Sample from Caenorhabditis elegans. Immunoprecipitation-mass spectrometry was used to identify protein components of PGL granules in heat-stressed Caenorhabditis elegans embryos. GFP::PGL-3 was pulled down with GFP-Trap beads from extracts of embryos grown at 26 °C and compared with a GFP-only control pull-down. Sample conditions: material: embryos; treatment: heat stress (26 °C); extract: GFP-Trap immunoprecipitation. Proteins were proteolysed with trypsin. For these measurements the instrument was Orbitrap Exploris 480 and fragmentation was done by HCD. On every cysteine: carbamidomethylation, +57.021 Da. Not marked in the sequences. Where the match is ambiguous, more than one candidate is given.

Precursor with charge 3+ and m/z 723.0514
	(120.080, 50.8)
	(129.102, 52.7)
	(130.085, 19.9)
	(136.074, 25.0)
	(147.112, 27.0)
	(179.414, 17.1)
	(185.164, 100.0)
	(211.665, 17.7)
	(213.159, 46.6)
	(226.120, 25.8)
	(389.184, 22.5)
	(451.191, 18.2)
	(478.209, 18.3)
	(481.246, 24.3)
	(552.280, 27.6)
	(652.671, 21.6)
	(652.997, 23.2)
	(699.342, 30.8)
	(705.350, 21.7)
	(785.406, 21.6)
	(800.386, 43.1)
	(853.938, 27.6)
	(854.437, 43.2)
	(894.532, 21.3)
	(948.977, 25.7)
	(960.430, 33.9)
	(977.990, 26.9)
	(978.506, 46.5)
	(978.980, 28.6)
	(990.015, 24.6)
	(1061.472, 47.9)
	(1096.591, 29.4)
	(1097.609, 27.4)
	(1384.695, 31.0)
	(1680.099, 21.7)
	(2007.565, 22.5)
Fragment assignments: imm(F) 120.080, y1-18 129.102, y1-17 130.085, imm(Y) 136.074, y1 147.112, a2 185.164, b2 213.159, y4 481.246, y5 552.280, y6 699.342, y14^2+ 785.406, y7 800.386, y15^2+ 853.938, y15^2+ M+1 854.437, y8 960.430, y17^2+ 977.990, y9 1061.472, y12 1384.695
Top hit: LVFTHGKPLLTCTFAGYNK (0.99)
PTMs: only the fixed ones | Formula: C101H155N25O26S | Calculated mass: 2166.1296 Da | Share of listed intensity explained: 61% | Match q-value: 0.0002 | Source protein: Mitotic checkpoint protein bub-3 (bub-3, Q9XWH0)